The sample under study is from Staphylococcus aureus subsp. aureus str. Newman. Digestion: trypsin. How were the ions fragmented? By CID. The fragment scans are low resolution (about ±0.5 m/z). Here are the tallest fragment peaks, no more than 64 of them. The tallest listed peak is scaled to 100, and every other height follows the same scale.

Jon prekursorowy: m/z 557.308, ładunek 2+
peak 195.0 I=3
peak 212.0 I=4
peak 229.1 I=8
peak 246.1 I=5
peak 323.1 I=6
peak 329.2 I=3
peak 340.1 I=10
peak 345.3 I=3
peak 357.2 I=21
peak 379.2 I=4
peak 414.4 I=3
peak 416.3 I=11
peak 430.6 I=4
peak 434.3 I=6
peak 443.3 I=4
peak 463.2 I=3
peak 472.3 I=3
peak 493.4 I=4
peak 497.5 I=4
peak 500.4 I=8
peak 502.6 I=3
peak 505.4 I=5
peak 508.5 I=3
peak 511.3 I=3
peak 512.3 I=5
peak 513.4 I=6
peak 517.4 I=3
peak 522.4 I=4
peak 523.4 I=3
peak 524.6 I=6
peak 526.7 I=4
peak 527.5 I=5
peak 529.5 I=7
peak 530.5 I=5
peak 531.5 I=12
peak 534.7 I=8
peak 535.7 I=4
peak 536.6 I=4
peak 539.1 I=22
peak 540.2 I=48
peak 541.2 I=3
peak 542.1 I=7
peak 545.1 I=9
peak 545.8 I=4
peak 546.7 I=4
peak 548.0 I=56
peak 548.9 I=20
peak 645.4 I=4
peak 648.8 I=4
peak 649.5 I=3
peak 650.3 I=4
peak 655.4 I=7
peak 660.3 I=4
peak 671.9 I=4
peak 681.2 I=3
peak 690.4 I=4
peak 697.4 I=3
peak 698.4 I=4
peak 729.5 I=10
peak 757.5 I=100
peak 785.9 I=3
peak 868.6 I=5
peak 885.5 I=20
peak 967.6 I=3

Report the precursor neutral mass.
In daltons, 1112.601, from (m/z − 1.00728) × 2.

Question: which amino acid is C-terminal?
Residue: lysine (K).

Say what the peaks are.
y3 +VVK (345.3) | y4 +A (416.3) | y7 +PLM (757.5) | y8 +Q (885.5) | b3 +NNQ (357.2) | b6 +PLM (698.4) | b9 +AVV (967.6) | b2-NH3 (212.0) | b3-NH3 (340.1) | a3 (329.2) | precursor-H2O^2+ (548.0)

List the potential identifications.
NNQPLMAVVK
Certainty: 0.99

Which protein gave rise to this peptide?
Alanine racemase 2 (alr2, P63482), residues 21 to 30.